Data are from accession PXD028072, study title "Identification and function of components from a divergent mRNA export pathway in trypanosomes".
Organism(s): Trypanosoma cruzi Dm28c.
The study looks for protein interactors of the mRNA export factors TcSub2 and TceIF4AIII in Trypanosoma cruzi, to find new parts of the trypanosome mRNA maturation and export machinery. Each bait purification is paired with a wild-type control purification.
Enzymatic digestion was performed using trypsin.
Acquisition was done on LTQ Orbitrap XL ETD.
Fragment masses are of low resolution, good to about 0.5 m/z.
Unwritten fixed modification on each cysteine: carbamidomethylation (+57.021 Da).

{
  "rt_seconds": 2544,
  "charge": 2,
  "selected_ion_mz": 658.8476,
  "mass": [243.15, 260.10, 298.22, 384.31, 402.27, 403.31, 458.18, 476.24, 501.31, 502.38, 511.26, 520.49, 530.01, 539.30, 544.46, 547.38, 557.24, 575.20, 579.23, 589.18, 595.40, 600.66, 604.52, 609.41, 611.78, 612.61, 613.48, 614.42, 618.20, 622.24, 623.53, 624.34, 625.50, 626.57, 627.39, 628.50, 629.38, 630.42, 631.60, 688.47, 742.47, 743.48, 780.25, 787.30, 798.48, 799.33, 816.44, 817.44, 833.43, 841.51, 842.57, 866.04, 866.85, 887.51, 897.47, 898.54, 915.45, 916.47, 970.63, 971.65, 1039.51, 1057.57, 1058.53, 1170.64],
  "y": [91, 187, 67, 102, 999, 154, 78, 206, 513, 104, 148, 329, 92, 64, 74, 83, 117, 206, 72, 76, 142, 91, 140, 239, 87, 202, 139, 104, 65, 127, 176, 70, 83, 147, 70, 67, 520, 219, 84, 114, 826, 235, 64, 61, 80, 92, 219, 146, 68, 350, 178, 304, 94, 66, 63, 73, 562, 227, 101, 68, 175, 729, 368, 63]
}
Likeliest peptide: VCSEVLQVPSAK
Reliability: very high, 99%
Mods: only the fixed ones; Calculated monoisotopic mass: 1315.6806 Da; Explained intensity: 72%; Backbone bonds with an ion: 9 of 11; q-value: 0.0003
Explained peaks:
y4: 402.27
y7: 742.47
y10: 1057.57
b8: 915.45
y6: 629.38
y5: 501.31
y10+i: 1058.53
y8: 841.51
y10-H2O²⁺: 520.49
y11²⁺: 609.41
y7+i: 743.48
b8+i: 916.47
b7: 816.44
y6+i: 630.42
b4: 476.24
b5: 575.20
b2: 260.10
y8+i: 842.57
y4+i: 403.31
b7+i: 817.44
b5-H2O: 557.24
b6: 688.47
y5+i: 502.38
y4-H2O: 384.31
y9: 970.63
b7-NH3: 799.33
b7-H2O: 798.48
b4-H2O: 458.18
b8-NH3: 898.54
y9+i: 971.65
a8: 887.51
b8-H2O: 897.47
b11: 1170.64